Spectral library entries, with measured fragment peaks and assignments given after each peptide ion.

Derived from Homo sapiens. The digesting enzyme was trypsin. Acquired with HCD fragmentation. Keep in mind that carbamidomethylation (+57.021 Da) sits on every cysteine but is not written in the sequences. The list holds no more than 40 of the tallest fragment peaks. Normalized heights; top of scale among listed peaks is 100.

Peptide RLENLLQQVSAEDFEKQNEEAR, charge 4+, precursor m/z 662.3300
101.0716 : 32 (Imm-Q),
102.0555 : 25 (Imm-E),
110.0717 : 33,
120.0811 : 66 (Imm-F),
127.0869 : 14 (b2-NH3 2+),
129.0663 : 11,
129.1025 : 78,
130.0867 : 17,
131.0813 : 12 (internal-SA-CO),
136.0759 : 46,
147.1129 : 21,
159.0764 : 13 (internal-SA),
173.1288 : 20,
175.1193 : 39 (y1),
183.1131 : 14,
197.1289 : 15,
200.1395 : 19,
201.1236 : 20,
215.1388 : 13,
240.0979 : 16,
240.1344 : 14,
242.1502 : 13 (internal-LQ),
246.1562 : 24 (y2),
513.2782 : 53 (b4),
530.3295 : 12,
598.3677 : 36 (a5),
618.2833 : 16 (y5),
626.3625 : 100 (b5),
711.4551 : 18 (a6),
739.4473 : 51 (b6),
746.3398 : 22 (y6),
776.8419 : 26 (y13 2+),
777.3428 : 30 (y13 2+ iso1),
794.3828 : 14,
826.3726 : 14 (y14 2+),
867.5089 : 22 (b7),
874.4400 : 28 (y7),
995.5687 : 15 (b8),
1003.4797 : 19 (y8),
1265.5643 : 12 (y10)
How sure: probable, 90%

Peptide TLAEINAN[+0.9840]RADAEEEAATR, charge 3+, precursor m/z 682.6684
101.0719 : 10,
102.0557 : 5 (Imm-E),
110.0719 : 6,
120.0816 : 7,
129.1033 : 7,
136.0765 : 45,
147.1138 : 8,
159.0772 : 5,
173.0926 : 5 (internal-AT),
175.1206 : 12 (y1),
187.1452 : 100 (a2),
201.0881 : 11 (internal-AE),
215.1402 : 46 (b2),
223.1089 : 8,
251.1038 : 6,
286.1777 : 12 (b3),
314.1708 : 5 (internal-LAE),
415.2195 : 8 (b4),
418.2422 : 6 (y4),
547.2862 : 6 (y5),
609.7921 : 15 (y11 2+),
646.3412 : 5,
658.3023 : 7 (y12-H2O 2+),
667.3084 : 17 (y12 2+),
702.8275 : 12 (y13 2+),
759.4310 : 6,
759.8466 : 40 (y14 2+),
798.3739 : 5,
816.3895 : 38 (y15 2+),
871.9020 : 4 (y16-H2O 2+),
872.3967 : 5 (y16-NH3 2+),
873.4871 : 6,
876.4111 : 7 (y8),
880.9110 : 26 (y16 2+),
907.9163 : 7 (y17-NH3 2+),
913.4093 : 6,
916.4290 : 84 (y17 2+),
973.4669 : 4,
1014.4654 : 10,
1116.5590 : 8
How sure: secure, 99%

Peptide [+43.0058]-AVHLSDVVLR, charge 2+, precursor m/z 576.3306
84.0449 : 6,
84.0814 : 14,
86.0971 : 38 (Imm-L/I),
102.0554 : 5,
110.0716 : 100 (Imm-H),
112.0874 : 4 (Imm-R-NH3),
115.0504 : 6 (b1),
120.0810 : 24,
129.1023 : 21,
130.0862 : 6,
133.0431 : 4,
136.0756 : 12,
143.1179 : 7,
147.1127 : 7,
158.0925 : 3 (y1-NH3),
159.0916 : 5,
175.1187 : 28 (y1),
183.1127 : 5 (internal-LS-H2O),
201.1229 : 8 (internal-LS),
223.1552 : 13 (internal-HL-CO),
229.1182 : 7,
239.0942 : 5,
251.1499 : 15 (internal-HL),
271.1763 : 5 (y2-NH3),
285.0089 : 5,
290.1617 : 4,
299.0625 : 5,
308.1705 : 11,
323.1826 : 4 (a3),
334.1512 : 3,
351.1770 : 16 (b3),
355.0688 : 11,
373.1513 : 4,
469.7745 : 24 (y8 2+),
486.3388 : 17 (y4),
601.3660 : 5 (y5),
688.3981 : 45 (y6),
728.4221 : 5,
801.4795 : 41 (y7),
938.5384 : 11 (y8)
How sure: secure, 99%